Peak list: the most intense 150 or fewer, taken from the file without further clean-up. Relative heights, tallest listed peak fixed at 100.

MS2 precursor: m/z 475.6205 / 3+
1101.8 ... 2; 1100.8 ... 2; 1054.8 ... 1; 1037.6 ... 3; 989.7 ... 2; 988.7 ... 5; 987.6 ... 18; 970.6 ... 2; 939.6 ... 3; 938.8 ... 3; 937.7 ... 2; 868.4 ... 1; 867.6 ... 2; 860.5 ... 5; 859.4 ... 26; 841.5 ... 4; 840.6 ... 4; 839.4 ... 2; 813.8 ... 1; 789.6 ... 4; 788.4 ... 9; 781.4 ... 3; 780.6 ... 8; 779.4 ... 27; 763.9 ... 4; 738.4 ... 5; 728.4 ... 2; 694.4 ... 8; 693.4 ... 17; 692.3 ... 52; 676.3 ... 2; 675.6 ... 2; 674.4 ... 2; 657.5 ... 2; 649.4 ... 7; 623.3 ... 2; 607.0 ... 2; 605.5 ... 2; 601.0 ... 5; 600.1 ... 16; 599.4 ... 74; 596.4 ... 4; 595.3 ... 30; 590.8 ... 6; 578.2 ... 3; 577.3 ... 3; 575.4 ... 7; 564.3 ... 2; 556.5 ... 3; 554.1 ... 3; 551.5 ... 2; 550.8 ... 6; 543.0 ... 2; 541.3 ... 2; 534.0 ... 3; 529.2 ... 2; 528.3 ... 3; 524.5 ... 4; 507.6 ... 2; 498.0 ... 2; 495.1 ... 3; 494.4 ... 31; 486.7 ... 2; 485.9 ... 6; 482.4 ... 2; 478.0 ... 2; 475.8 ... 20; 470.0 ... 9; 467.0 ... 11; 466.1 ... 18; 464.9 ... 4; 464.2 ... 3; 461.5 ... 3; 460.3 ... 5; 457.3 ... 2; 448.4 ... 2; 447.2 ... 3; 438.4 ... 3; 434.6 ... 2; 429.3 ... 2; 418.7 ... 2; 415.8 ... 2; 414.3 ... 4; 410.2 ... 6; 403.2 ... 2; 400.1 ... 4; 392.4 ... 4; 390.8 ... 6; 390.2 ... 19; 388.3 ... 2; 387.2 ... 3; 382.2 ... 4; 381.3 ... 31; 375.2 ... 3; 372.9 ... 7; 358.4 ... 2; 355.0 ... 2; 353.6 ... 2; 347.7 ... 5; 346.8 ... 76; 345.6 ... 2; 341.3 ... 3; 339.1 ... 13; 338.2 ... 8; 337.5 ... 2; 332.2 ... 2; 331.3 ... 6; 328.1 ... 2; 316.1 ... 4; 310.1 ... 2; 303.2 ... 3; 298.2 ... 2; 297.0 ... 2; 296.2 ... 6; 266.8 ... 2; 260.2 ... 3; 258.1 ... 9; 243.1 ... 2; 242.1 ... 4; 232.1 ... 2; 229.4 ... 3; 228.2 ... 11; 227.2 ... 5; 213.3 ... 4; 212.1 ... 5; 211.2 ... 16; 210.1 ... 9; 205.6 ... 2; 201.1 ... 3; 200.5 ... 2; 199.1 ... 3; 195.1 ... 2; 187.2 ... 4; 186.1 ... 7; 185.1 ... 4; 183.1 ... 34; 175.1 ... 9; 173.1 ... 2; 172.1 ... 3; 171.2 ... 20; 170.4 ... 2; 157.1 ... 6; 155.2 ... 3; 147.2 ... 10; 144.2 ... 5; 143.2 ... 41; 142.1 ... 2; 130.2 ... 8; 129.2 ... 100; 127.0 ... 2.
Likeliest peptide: KVPLKANVDEAIK
Match probability: 99%
Modifications: none
Bond coverage: 9 of 12
Precursor neutral mass: 1423.840 Da
Stretches of unproven order: K1-V2, P3-L4, V8-D9
Peak identities: 147.2 -> y1; 260.2 -> y2; 331.3 -> y3; 460.3 -> y4; 674.4 -> y6; 788.4 -> y7; 859.4 -> y8; 987.6 -> y9; 494.4 -> y9^2+; 599.4 -> y11^2+; 228.2 -> b2; 438.4 -> b4; 129.2 -> y1-H2O; 211.2 -> b2-NH3; 470.0 -> prec-H2O^3+; 789.6 -> y7 iso1; 860.5 -> y8 iso1; 988.7 -> y9 iso1

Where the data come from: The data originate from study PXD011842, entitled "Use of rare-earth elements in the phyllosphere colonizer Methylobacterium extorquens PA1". In terms of species, the sample is from Methylorubrum extorquens PA1. Experimental condition: strain: PA1; material: bacterial cells; setting: in planta (Arabidopsis thaliana phyllosphere). For digestion, trypsin was used. For these measurements the instrument was Orbitrap Fusion and fragmentation was done by HCD. Fragment m/z values are accurate only to about 0.5.